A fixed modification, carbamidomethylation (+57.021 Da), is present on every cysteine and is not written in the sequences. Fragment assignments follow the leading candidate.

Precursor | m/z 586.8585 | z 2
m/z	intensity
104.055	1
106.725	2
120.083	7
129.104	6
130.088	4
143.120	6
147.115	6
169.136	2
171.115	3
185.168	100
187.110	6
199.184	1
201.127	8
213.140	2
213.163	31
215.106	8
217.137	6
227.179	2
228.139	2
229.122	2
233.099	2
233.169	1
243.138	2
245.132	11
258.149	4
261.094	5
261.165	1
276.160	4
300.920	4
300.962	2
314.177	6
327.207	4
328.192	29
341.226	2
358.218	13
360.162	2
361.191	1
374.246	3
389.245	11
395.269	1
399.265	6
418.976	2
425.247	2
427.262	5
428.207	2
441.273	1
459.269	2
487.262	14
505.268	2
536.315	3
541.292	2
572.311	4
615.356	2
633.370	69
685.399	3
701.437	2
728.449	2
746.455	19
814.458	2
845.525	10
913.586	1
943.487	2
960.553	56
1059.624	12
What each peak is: 147.12 y1 +K, 276.16 y2 +E, 389.25 y3 +L, 536.32 y4 +F, 633.37 y5 +P, 746.46 y6 +L, 845.53 y7 +V, 960.55 y8 +D, 1059.62 y9 +V, 213.16 b2 +IV, 328.19 b3 +D, 427.26 b4 +V, 129.10 y1-H2O, 130.09 y1-NH3, 258.15 y2-H2O, 615.36 y5-H2O, 728.45 y6-H2O, 185.17 a2, 399.27 a4, 187.11 internal VD-CO, 215.11 internal VD, 217.14 internal PF-CO, 233.17 internal FL-CO, 243.14 internal LE, 245.13 internal PF, 261.17 internal FL, 314.18 internal VDV, 358.22 internal LPF, 425.25 internal DVLP, 487.26 internal PFLE, 120.08 Imm-F
Best match: IVDVLPFLEK
How sure: very high, 99%
Modified residues: none
Formula: C57H93N11O15
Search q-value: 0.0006
Order not fixed by the main ion series: none

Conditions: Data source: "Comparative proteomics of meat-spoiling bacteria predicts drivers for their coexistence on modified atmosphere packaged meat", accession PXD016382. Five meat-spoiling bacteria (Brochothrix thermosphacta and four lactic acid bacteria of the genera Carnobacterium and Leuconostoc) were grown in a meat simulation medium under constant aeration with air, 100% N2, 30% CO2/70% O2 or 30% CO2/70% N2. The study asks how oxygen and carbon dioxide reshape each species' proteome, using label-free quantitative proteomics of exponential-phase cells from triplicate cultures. Recorded for this sample: material: bacterial cells; medium: meat simulation medium; time: exponential growth phase. Protein digestion was performed with trypsin. Fragment spectra were generated by HCD and measured on Q Exactive HF-X.